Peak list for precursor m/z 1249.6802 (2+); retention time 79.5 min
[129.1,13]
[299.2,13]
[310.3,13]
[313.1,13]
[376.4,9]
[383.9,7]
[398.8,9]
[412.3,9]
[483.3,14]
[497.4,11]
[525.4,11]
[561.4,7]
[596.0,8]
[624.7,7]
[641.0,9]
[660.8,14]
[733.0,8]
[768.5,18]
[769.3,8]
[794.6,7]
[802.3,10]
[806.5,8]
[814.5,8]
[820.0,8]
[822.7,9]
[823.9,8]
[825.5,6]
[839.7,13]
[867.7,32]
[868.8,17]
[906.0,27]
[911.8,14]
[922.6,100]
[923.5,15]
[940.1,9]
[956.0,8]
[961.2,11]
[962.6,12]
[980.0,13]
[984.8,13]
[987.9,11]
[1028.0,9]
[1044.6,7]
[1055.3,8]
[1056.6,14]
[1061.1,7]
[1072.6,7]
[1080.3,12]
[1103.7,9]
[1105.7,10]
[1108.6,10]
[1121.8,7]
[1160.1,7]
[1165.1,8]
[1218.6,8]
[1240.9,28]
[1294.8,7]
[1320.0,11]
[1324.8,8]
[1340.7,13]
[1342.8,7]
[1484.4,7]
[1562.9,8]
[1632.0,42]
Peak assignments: 310.3 is y2 +YK; 822.7 is y7; 1632.0 is y15; 987.9 is y18++ +KDV; 1165.1 is y22++; 412.3 is b5; 525.4 is b6 +L; 768.5 is b8 +KD; 867.7 is b9 +V; 1320.0 is b14; 660.8 is b14++; 922.6 is b19-H2O++; 497.4 is a6; 839.7 is a9; 1240.9 is parent-H2O++; 769.3 is b8 isotope; 868.8 is b9 isotope
First choice: AVIGALKDVPAVNAEIDGQDLVYK (prob. 0.90)
Chemical formula: C112H184N28O36 | Mass error: +1.2 ppm | Matched intensity: 44% | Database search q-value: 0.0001 | Measured neutral mass: 2497.346 Da | Stretches of unproven order: A1-V2, I3-A5, K7-D8, P10-A14, E15-D17, G18-V22, Y23-K24

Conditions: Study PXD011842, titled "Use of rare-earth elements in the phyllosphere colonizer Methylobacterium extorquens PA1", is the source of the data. Source species: Methylorubrum extorquens PA1. Recorded for this sample: strain: PA1; material: bacterial cells. Proteolysis: trypsin. Instrument: Orbitrap Fusion (fragmentation by HCD). The fragment scans are low resolution (about ±0.5 m/z).